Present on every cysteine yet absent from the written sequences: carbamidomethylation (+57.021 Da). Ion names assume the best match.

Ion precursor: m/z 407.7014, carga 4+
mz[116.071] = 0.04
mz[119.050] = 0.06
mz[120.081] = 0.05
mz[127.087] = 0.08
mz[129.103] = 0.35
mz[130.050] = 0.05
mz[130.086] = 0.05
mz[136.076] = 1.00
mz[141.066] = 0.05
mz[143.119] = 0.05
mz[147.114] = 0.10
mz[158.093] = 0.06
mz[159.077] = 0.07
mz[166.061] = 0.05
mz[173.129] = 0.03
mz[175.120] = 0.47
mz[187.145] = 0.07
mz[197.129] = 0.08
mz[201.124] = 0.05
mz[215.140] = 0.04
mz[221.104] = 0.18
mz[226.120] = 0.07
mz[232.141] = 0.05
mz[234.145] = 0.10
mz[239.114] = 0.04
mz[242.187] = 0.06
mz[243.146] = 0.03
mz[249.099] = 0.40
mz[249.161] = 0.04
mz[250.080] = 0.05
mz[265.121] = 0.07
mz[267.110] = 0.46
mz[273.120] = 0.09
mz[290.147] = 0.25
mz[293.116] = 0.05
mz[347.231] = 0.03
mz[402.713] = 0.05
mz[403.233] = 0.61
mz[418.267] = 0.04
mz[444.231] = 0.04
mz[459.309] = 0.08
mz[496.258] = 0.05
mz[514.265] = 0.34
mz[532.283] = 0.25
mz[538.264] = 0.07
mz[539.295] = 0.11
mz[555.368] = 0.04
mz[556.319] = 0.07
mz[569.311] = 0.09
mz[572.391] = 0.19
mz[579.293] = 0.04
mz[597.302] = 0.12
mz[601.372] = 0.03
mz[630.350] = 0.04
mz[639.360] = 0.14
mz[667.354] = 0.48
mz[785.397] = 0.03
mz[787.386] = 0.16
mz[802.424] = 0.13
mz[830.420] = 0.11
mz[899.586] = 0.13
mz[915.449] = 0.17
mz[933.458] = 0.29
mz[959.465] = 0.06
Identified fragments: 136.076 -> imm. Y, 158.093 -> y1-NH3, 175.120 -> y1, 239.114 -> a2, 249.099 -> b2-H2O, 265.121 -> internal YE-CO, 267.110 -> b2, 273.120 -> y2-NH3, 290.147 -> y2, 293.116 -> internal YE, 403.233 -> y3, 514.265 -> y4-H2O, 539.295 -> internal PGRVE, 667.354 -> internal PGRVEQ, 787.386 -> b7-H2O, 915.449 -> b8-H2O, 933.458 -> b8
Proposed sequence: EHPGRVEQYELDR
Certainty: 99%
Also possible: n/a
Mods: none
Chemical formula: C69H106N22O24
Theoretical neutral mass: 1626.7750 Da
Explained intensity: 58%
Bond coverage: 5 of 12
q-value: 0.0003
Measured neutral mass: 1626.776 Da

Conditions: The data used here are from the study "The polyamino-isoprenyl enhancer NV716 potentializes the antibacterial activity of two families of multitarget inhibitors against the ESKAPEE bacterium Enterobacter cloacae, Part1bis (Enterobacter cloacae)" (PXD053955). The sample was obtained from Enterobacter cloacae. Sample details: strain: ATCC 23355; material: cell lysate; extract: streptavidin enrichment of click-labelled proteins. Enzymatic digestion was performed using trypsin. What were the spectra measured on? Q Exactive Plus. The software merged each recognised isotope cluster into one peak at charge 1.